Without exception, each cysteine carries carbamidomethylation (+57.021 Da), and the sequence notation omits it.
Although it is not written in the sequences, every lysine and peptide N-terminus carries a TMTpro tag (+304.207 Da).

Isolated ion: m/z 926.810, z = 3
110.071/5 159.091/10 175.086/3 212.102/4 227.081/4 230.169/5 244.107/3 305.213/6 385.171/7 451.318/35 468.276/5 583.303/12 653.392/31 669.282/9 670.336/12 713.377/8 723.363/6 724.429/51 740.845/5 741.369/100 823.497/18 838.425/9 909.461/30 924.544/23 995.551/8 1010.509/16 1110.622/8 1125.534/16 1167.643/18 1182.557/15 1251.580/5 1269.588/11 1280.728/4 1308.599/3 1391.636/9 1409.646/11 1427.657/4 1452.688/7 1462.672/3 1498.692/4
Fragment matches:
159.091  imm(W)
244.107  internal GW
305.213  intact tag
385.171  internal PATD
451.318  y1
468.276  b1
583.303  b2
653.392  y2
670.336  b3
713.377  a4
723.363  b4-H2O
724.429  y3
741.369  b4
823.497  y4
838.425  b5
909.461  b6
924.544  y5
1010.509  b7
1110.622  y6
1125.534  b8
1167.643  y7
1182.557  b9
1251.580  b10-H2O
1269.588  b10
1280.728  y8
1308.599  b11-H2O
1409.646  b12-H2O
1427.657  b12
1498.692  b13
Proposed sequence: YDSAPATDGSGTALGWTVAW(+15.99)K
Chance of being right: 0.90
Calculated mass: 2777.4158 Da; Matched intensity: 89%; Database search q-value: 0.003; Protein's organism: Streptomyces avidinii

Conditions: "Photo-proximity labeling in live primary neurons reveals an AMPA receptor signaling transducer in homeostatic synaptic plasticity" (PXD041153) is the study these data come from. Species: Rattus norvegicus. Photo-proximity labeling with antibody-conjugated flavin photocatalysts was used in live primary rat neurons to biotinylate and recover proteins near the GluA1 subunit of AMPA receptors. Enriched proteins were quantified by TMT multiplexed proteomics to find interactors, leading to a calcium sensor involved in homeostatic plasticity. Sample details: material: primary neurons. The digestion used trypsin. Run on Orbitrap Exploris 480. Peaks come from MaxQuant's processed lists, in which most multiply charged fragments are given as 1+.